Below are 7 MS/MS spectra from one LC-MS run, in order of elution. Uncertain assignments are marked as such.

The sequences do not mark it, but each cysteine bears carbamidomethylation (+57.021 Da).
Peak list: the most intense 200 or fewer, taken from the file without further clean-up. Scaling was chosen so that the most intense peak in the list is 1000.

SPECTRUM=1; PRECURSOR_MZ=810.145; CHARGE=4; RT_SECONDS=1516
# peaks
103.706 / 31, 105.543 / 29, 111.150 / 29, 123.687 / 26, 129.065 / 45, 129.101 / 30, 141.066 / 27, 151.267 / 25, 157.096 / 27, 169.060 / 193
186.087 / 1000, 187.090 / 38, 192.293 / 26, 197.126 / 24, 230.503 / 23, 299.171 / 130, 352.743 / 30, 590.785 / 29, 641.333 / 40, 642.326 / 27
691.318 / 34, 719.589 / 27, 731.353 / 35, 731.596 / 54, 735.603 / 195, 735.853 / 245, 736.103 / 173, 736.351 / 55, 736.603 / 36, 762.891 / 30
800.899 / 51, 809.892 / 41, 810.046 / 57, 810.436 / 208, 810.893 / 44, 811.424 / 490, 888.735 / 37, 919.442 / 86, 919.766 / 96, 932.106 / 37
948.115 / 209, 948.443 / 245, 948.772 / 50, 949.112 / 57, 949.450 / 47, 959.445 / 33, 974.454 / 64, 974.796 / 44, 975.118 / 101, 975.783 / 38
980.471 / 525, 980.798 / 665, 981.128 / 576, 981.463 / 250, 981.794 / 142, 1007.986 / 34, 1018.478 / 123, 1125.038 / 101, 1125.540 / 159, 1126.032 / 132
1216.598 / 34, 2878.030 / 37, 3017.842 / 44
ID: GQLPSGSSQFPHGQKGQHYFGQKDQQHTK - 0.90
Calculated monoisotopic mass: 3236.5500 Da
Precursor neutral mass: 3236.551 Da
Marked peaks:
129.10,y1-H2O+
169.06,b2-NH3+
186.09,b2+
187.09,b2+ M+1
299.17,b3+
641.33,y5+
735.60,y26++++
735.85,y26++++ M+1
736.10,y26++++ M+2
736.35,y26++++ M+3
948.12,y25+++
948.44,y25+++ M+1
948.77,y25+++ M+2
949.11,y25+++ M+3
980.47,y26+++
980.80,y26+++ M+1
981.13,y26+++ M+2
981.46,y26+++ M+3
1007.99,y17++
1125.04,y19++
1125.54,y19++ M+1
1126.03,y19++ M+2
1216.60,y10+

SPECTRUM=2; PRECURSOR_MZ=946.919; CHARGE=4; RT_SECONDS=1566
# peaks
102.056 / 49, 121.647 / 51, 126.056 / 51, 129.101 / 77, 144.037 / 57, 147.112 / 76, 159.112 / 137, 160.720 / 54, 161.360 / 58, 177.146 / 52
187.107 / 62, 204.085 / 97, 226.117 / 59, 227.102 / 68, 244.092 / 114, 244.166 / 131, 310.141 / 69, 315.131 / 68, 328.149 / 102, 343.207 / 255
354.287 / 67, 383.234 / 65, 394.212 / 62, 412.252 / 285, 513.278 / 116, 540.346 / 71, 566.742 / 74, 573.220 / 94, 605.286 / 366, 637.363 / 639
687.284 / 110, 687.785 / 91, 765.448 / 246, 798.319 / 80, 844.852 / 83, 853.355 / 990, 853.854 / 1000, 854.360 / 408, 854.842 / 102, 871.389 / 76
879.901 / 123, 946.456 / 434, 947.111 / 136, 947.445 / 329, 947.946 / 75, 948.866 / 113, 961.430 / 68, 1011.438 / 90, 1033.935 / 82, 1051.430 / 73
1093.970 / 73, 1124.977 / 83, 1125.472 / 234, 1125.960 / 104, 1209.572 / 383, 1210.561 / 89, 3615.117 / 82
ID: RSVPCESNEANEANEANKTM(+15.99)PETPTGDSDPQPAPK - 0.60 / another sequence or form - 0.40
Precursor neutral mass: 3783.647 Da
Marked peaks:
102.06,E immonium
129.10,y1-H2O+
147.11,y1+
244.17,y2+
310.14,int PET-H2O
315.13,int NEA
328.15,int PET
343.21,b3+
412.25,y4+
605.29,y12++
637.36,y6+
687.28,b12++
687.79,b12++ M+1
1124.98,b20++
1209.57,y12+

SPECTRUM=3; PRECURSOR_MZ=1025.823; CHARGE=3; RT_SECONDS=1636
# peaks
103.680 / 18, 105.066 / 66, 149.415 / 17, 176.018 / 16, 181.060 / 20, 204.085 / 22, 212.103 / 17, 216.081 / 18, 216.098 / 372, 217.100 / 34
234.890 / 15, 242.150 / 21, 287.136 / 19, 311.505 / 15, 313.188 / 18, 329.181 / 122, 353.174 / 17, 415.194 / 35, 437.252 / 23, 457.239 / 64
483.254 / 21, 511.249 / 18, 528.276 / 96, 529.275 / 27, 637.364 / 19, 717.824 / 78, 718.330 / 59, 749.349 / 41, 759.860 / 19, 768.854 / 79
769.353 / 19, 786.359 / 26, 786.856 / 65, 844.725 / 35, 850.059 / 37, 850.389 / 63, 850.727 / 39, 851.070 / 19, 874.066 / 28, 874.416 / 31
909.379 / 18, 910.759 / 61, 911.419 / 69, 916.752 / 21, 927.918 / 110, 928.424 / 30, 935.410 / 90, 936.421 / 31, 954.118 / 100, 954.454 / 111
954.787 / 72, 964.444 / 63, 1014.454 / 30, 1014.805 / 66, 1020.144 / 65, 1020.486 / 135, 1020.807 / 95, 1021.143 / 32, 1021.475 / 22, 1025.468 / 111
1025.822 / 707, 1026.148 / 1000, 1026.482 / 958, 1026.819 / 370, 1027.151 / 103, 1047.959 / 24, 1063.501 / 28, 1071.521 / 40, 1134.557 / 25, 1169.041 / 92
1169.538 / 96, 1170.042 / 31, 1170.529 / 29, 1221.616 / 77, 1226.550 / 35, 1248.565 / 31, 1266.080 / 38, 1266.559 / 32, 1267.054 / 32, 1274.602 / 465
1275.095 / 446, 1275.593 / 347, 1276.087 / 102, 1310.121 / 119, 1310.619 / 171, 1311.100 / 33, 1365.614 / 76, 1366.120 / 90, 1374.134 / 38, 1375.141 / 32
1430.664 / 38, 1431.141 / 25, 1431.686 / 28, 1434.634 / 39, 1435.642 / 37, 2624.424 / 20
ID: SQIQAPNPKQEPWHGENAKGESGQSTNR - 0.90
Calculated monoisotopic mass: 3074.4554 Da
Precursor neutral mass: 3074.447 Da
Marked peaks:
212.10,int PN
216.10,b2+
217.10,b2+ M+1
242.15,int QI
313.19,int IQA
329.18,b3+
457.24,b4+
483.25,int PKQE
511.25,b5-NH3+
528.28,b5+
529.28,b5+ M+1
717.82,y14++
718.33,y14++ M+1
749.35,y7+
786.36,y15++
927.92,y17++
928.42,y17++ M+1
935.41,y9+
936.42,y9+ M+1
954.12,y26+++
954.45,y26+++ M+1
954.79,y26+++ M+2
1020.14,precursor-NH3+++
1020.49,precursor-NH3+++ M+1
1025.82,precursor+++
1047.96,y19-NH3++
1063.50,y10+
1134.56,y11+
1169.04,y21++
1169.54,y21++ M+1
1170.04,y21++ M+2
1221.62,b11+
1248.57,y12+
1266.08,y23-NH3++
1274.60,y23++
1275.10,y23++ M+1
1275.59,y23++ M+2
1276.09,y23++ M+3
1310.12,y24++
1310.62,y24++ M+1
1365.61,y25-NH3++
1366.12,y25-NH3++ M+1
1374.13,y25++
1430.66,y26++
1434.63,y14+
1435.64,y14+ M+1

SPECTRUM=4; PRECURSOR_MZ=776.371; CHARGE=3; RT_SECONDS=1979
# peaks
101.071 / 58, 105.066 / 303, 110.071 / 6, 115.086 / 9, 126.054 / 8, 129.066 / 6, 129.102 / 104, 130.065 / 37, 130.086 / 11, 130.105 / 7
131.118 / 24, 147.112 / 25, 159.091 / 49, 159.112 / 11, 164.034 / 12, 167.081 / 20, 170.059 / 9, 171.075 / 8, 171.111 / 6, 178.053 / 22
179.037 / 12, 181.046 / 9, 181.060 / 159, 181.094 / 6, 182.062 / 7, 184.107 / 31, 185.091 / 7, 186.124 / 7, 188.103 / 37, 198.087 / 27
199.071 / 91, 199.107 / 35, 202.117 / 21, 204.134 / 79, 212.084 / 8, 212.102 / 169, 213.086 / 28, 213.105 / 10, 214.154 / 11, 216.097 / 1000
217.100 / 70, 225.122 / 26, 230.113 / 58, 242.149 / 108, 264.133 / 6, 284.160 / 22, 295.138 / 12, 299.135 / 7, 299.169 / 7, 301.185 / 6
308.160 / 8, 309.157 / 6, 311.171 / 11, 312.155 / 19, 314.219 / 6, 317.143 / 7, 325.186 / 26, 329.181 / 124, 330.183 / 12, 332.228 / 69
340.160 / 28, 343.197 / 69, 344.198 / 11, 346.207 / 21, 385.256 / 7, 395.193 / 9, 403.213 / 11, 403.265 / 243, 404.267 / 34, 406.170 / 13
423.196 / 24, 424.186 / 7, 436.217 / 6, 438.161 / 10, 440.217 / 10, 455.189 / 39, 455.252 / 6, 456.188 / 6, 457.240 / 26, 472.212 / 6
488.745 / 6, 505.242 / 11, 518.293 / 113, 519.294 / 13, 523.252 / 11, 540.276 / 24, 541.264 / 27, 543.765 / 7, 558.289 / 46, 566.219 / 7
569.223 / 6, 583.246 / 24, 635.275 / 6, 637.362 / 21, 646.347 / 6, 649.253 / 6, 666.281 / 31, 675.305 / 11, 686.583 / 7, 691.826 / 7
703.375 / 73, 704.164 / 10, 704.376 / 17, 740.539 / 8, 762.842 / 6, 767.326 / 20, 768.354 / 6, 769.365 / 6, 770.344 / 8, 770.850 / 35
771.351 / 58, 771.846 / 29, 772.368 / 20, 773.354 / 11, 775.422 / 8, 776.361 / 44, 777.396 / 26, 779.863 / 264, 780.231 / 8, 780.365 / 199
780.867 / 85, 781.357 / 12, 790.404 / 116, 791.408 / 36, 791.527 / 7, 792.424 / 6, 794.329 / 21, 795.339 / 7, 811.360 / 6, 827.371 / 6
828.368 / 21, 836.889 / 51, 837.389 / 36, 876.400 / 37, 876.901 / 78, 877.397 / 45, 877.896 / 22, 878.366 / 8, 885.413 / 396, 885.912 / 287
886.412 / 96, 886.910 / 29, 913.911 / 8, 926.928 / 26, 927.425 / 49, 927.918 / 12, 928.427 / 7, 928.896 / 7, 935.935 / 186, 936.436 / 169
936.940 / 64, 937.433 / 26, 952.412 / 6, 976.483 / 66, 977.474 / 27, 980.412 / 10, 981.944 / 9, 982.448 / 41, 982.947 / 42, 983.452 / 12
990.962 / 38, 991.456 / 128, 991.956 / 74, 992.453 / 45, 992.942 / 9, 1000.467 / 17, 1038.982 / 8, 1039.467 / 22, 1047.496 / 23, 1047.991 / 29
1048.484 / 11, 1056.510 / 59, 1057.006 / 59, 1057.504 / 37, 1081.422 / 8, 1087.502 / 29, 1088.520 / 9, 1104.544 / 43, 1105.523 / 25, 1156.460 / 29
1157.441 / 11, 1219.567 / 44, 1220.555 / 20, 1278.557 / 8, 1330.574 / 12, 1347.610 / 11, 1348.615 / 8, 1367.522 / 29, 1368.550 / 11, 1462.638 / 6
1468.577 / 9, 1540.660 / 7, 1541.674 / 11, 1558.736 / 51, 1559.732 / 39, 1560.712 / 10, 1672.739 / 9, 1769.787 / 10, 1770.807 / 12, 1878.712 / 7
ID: SQIQTPNPNQDQWSGQN(+0.98)AKGK - 0.98
Calculated monoisotopic mass: 2326.0938 Da
Precursor neutral mass: 2326.091 Da
Marked peaks:
101.07,Q immonium
129.10,y1-H2O+
130.09,y1-NH3+
130.11,y1-H2O+ M+1
147.11,y1+
159.09,W immonium
171.11,int TP-CO
184.11,int PN-CO
186.12,y2-H2O+
188.10,a2+
198.09,b2-H2O+
199.07,b2-NH3+
199.11,int TP
202.12,int QT-CO
204.13,y2+
212.10,int PN
213.11,int PN M+1
214.15,int QI-CO
216.10,b2+
217.10,b2+ M+1
230.11,int QT
242.15,int QI
301.19,a3+
309.16,int PNP
311.17,b3-H2O+
312.16,b3-NH3+
314.22,y3-H2O+
325.19,int IQT-H2O
329.18,b3+
330.18,b3+ M+1
332.23,y3+
340.16,int PNQ
343.20,int IQT
344.20,int IQT M+1
385.26,y4-H2O+
403.27,y4+
404.27,y4+ M+1
423.20,int PNPN
440.22,b4-NH3+
455.19,int PNQD
456.19,int PNQD M+1
457.24,b4+
488.75,y9++
518.29,y5+
519.29,y5+ M+1
540.28,b5-H2O+
541.26,b5-NH3+
543.77,y10-H2O++
558.29,b5+
583.25,int PNQDQ
646.35,y6+
666.28,int PNPNQD
703.38,y7+
704.38,y7+ M+1
770.85,y14-H2O++
771.35,y14-NH3++
771.85,y14-NH3++ M+1
779.86,y14++
780.37,y14++ M+1
780.87,y14++ M+2
790.40,y8+
791.41,y8+ M+1
828.37,y15-NH3++
836.89,y15++
837.39,y15++ M+1
876.40,y16-H2O++
876.90,y16-NH3++
877.40,y16-NH3++ M+1
877.90,y16-NH3++ M+2
885.41,y16++
885.91,y16++ M+1
886.41,y16++ M+2
886.91,y16++ M+3
926.93,y17-H2O++
927.43,y17-NH3++
927.92,y17-NH3++ M+1
928.43,y17-NH3++ M+2
935.94,y17++
936.44,y17++ M+1
936.94,y17++ M+2
976.48,y9+
990.96,y18-H2O++
991.46,y18-NH3++
991.96,y18-NH3++ M+1
992.45,y18-NH3++ M+2
1047.50,y19-H2O++
1047.99,y19-H2O++ M+1
1048.48,y19-H2O++ M+2
1056.51,y19++
1057.01,y19++ M+1
1057.50,y19++ M+2
1104.54,y10+
1219.57,y11+
1558.74,y14+
1559.73,y14+ M+1

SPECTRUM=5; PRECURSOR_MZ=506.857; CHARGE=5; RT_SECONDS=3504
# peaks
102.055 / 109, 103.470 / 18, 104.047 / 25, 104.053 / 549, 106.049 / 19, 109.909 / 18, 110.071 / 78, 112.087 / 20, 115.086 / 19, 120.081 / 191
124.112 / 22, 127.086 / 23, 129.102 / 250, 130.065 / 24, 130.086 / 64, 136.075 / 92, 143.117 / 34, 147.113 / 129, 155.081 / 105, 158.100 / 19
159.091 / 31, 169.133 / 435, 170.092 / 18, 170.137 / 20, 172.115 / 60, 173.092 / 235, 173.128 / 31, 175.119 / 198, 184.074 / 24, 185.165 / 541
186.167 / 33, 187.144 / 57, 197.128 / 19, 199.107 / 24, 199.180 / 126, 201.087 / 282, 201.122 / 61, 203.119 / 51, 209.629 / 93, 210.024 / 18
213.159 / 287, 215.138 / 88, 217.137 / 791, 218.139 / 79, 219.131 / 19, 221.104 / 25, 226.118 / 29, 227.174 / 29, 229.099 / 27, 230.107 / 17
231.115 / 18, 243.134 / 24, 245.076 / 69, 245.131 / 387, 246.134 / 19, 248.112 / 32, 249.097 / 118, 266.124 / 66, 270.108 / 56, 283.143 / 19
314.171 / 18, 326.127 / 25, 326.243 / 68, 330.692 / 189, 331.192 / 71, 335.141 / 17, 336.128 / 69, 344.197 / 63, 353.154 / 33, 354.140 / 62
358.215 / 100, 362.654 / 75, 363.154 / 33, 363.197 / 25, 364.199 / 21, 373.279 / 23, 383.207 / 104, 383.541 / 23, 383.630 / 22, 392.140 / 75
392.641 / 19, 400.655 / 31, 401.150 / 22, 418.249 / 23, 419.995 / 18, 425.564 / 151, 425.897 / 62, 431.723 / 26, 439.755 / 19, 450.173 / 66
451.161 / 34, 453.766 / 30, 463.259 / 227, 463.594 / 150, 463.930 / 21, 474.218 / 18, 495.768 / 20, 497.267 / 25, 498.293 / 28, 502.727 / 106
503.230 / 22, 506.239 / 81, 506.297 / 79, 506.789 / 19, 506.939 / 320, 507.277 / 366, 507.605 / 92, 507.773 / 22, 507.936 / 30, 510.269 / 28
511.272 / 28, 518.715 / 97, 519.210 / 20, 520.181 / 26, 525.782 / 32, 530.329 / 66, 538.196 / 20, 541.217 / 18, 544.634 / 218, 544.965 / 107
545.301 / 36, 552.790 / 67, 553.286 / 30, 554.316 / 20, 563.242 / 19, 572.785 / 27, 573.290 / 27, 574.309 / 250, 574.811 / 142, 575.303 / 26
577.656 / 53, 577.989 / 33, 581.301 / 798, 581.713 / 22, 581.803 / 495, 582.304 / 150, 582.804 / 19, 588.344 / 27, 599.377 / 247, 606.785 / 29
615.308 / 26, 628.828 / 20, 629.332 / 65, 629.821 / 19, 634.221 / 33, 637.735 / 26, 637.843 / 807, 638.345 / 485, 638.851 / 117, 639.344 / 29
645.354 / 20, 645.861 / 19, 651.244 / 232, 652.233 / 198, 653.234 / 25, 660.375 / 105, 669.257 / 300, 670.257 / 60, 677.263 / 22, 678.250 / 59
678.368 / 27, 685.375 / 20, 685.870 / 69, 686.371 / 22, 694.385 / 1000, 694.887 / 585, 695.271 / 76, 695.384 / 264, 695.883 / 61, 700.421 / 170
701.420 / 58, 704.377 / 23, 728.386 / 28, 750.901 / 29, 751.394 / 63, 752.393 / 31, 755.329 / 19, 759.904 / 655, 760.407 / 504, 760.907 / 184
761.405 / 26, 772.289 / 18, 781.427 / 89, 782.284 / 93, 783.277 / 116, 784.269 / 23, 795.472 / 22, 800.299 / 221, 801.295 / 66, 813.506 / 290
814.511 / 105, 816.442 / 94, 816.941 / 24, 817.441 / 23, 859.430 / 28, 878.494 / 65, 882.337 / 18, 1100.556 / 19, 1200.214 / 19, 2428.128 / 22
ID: QHSN(+0.98)SNMVIMLIGNKSDLESRR - 0.50 / QHSNSN(+0.98)MVIMLIGNKSDLESRR - 0.35 / Q(+0.98)HSNSNMVIMLIGNKSDLESRR - 0.15
The fragments leave the site open.
Precursor neutral mass: 2529.249 Da
Marked peaks (top candidate):
102.06,E immonium
104.05,M immonium
110.07,H immonium
112.09,R-NH3 immonium
175.12,y1+
185.17,int VI-CO
186.17,int VI-CO M+1
199.18,int LI-CO
203.12,int MV-CO
209.63,y3++
213.16,int VI
215.14,int LE-CO
217.14,int IM-CO
218.14,int IM-CO M+1
227.17,int LI
231.12,int MV
243.13,int LE
245.13,int IM
246.13,int IM M+1
248.11,b2-H2O+
249.10,b2-NH3+
266.12,b2+
326.13,b6-H2O++
330.69,y5++
331.19,y5++ M+1
336.13,b3-NH3+
344.20,int MVI
353.15,b3+
358.22,int IML
392.14,b7-NH3++
392.64,b7-NH3++ M+1
400.66,b7++
418.25,y3+
425.56,y11+++
425.90,y11+++ M+1
431.72,y7++
450.17,b4-H2O+
451.16,b4-NH3+
463.26,y12+++
463.59,y12+++ M+1
463.93,y12+++ M+2
495.77,y8++
544.63,y14+++
544.97,y14+++ M+1
545.30,y14+++ M+2
552.79,y9++
553.29,y9++ M+1
563.24,b10-H2O++
572.79,y10-NH3++
573.29,y10-NH3++ M+1
577.66,y15+++
577.99,y15+++ M+1
581.30,y10++
581.80,y10++ M+1
582.30,y10++ M+2
582.80,y10++ M+3
629.33,y11-NH3++
637.84,y11++
638.35,y11++ M+1
638.85,y11++ M+2
651.24,b6-H2O+
652.23,b6-NH3+
653.23,b6-NH3+ M+1
660.38,y5+
669.26,b6+
670.26,b6+ M+1
685.38,y12-H2O++
685.87,y12-NH3++
686.37,y12-NH3++ M+1
694.39,y12++
694.89,y12++ M+1
695.38,y12++ M+2
695.88,y12++ M+3
750.90,y13-H2O++
751.39,y13-NH3++
759.90,y13++
760.41,y13++ M+1
760.91,y13++ M+2
761.41,y13++ M+3
782.28,b7-H2O+
783.28,b7-NH3+
800.30,b7+
801.30,b7+ M+1
816.44,y14++
816.94,y14++ M+1
817.44,y14++ M+2
882.34,b8-NH3+

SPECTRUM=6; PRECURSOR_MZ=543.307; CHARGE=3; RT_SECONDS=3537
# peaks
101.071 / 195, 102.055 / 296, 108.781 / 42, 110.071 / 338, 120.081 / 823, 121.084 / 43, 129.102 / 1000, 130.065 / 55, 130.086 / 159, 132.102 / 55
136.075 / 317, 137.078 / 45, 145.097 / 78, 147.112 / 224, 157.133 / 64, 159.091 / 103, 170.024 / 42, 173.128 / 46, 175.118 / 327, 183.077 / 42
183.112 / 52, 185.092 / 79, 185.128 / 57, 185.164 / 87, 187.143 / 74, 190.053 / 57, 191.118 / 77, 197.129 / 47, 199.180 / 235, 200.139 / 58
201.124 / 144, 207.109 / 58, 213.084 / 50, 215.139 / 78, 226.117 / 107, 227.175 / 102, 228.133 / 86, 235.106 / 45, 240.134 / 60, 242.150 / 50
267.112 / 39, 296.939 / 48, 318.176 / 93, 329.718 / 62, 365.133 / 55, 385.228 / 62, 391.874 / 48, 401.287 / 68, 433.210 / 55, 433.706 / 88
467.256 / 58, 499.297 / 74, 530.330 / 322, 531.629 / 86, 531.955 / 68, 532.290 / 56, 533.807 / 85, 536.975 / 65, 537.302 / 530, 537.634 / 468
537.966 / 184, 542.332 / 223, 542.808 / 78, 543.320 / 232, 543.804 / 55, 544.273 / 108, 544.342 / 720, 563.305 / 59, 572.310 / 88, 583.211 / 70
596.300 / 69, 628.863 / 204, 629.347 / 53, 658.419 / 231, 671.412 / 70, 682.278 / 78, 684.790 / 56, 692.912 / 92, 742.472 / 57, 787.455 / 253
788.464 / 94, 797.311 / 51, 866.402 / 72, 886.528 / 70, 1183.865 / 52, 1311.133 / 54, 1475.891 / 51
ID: Q(+0.98)NKLEQVEKELLR - 0.80 / QN(+0.98)KLEQVEKELLR - 0.15
The fragments leave the site open.
Precursor neutral mass: 1626.899 Da
Marked peaks (top candidate):
101.07,Q immonium
102.06,a1+
175.12,y1+
329.72,y5++
385.23,y6-H2O++
401.29,y3+
467.26,b4-H2O+
530.33,y4+
537.30,precursor-H2O+++
537.63,precursor-H2O+++ M+1
537.97,precursor-H2O+++ M+2
563.31,y9-H2O++
572.31,y9++
596.30,b5-H2O+
628.86,y10++
658.42,y5+
692.91,y11++
787.46,y6+
788.46,y6+ M+1
886.53,y7+

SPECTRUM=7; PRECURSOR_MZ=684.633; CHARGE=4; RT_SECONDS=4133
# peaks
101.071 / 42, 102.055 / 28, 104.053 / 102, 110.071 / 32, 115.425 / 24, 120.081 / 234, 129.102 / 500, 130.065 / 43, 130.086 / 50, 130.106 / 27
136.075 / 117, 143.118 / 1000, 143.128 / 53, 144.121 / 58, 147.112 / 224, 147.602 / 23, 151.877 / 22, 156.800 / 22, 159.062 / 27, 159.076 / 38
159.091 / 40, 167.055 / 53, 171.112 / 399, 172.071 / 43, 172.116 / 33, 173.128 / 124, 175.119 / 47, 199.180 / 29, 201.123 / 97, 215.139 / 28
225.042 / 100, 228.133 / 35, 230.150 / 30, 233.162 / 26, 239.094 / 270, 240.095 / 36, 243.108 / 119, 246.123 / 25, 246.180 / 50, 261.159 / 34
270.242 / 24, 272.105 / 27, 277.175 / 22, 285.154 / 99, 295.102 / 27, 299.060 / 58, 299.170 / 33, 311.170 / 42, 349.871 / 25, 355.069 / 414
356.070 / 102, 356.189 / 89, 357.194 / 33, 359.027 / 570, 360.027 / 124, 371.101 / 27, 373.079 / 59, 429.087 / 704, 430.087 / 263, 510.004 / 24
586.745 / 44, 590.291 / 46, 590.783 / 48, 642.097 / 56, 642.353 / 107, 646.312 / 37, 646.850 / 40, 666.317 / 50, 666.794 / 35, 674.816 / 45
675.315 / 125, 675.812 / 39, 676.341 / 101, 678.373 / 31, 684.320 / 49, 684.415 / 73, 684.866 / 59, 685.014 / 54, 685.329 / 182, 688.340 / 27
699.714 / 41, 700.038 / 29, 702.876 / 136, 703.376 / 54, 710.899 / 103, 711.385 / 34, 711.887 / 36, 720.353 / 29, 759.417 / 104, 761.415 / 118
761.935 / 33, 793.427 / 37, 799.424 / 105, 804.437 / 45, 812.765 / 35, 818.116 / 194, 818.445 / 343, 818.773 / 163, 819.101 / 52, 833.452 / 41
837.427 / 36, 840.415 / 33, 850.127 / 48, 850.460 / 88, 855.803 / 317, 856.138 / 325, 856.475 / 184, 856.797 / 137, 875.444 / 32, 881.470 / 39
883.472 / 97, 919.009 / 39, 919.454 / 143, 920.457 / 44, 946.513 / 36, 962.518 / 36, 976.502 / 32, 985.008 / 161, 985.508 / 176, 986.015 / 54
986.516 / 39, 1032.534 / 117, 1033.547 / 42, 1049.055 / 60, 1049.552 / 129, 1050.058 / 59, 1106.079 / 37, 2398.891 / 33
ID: GILGNAIKWNFTKFLIDKNGCVVK - 0.98
Calculated monoisotopic mass: 2734.4993 Da
Precursor neutral mass: 2734.503 Da
Marked peaks:
120.08,F immonium
129.10,y1-H2O+
130.09,y1-NH3+
130.11,y1-H2O+ M+1
143.12,a2+
144.12,a2+ M+1
147.11,y1+
159.09,W immonium
171.11,b2+
172.12,b2+ M+1
173.13,y3++
243.11,int GNA
246.18,y2+
285.15,int LGN
299.17,int NAI
356.19,int LGNA
357.19,int LGNA M+1
642.10,y22++++
642.35,y22++++ M+1
646.85,y11++
676.34,y6+
699.71,y17+++
710.90,y12++
761.42,y13++
804.44,y7+
818.12,y21+++
818.45,y21+++ M+1
818.77,y21+++ M+2
819.10,y21+++ M+3
855.80,y22+++
856.14,y22+++ M+1
856.48,y22+++ M+2
883.47,y15-NH3++
919.45,y8+
920.46,y8+ M+1
976.50,y16-NH3++
985.01,y16++
985.51,y16++ M+1
986.02,y16++ M+2
986.52,y16++ M+3
1032.53,y9+
1033.55,y9+ M+1
1049.06,y17++
1049.55,y17++ M+1
1050.06,y17++ M+2

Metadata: The sample originates from Homo sapiens. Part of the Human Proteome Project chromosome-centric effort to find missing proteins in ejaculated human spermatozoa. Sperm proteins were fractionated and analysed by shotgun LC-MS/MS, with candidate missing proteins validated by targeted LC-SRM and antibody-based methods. Experimental condition: material: ejaculated spermatozoa. Protein digestion was performed with trypsin. Precursor fragmentation: HCD.